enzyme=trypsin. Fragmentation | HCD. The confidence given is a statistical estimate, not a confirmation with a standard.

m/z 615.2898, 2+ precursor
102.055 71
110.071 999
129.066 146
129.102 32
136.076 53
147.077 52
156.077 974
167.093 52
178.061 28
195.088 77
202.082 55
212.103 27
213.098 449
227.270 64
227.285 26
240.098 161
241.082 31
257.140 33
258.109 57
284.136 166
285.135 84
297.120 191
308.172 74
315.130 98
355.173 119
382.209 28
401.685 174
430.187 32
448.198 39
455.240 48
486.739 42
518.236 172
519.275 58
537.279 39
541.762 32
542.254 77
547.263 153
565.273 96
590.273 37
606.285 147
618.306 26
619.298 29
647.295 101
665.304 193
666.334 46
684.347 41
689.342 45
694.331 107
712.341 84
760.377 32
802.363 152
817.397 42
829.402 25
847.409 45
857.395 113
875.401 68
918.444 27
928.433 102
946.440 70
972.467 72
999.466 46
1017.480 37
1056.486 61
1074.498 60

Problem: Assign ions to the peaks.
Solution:
102.055 a1
110.071 imm H
129.066 internal-AG
136.076 imm Y
156.077 y1
195.088 y2-H2O
213.098 y2
240.098 b2-H2O
241.082 b2-NH3
257.140 internal-HF-CO
258.109 b2
284.136 y3
285.135 internal-HF
297.120 b3-H2O
308.172 internal-GLH
315.130 b3
355.173 y4
401.685 y7++
448.198 internal-HFY
455.240 internal-GLHF
486.739 y9++
518.236 y5
537.279 a5
542.254 y10-NH3++
547.263 b5-H2O
565.273 b5
606.285 p-H2O++
665.304 y6
684.347 a6
694.331 b6-H2O
712.341 b6
802.363 y7
847.409 a7
857.395 b7-H2O
875.401 b7
918.444 a8
928.433 b8-H2O
946.440 b8
972.467 y9
999.466 b9-H2O
1017.480 b9
1056.486 b10-H2O
1074.498 b10

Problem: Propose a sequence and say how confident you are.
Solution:
* EQGLHFYAAGH (99%)

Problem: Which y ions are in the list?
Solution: y1, y2, y3, y4, y5, y6, y7 and y9.

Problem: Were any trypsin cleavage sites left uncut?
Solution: Zero missed sites.

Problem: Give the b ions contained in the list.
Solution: b2, b3, b5, b6, b7, b8, b9 and b10.

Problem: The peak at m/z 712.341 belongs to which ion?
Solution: The signal at m/z 712.341 corresponds to b6, namely the first 6 residues (EQGLHF), charge 1+.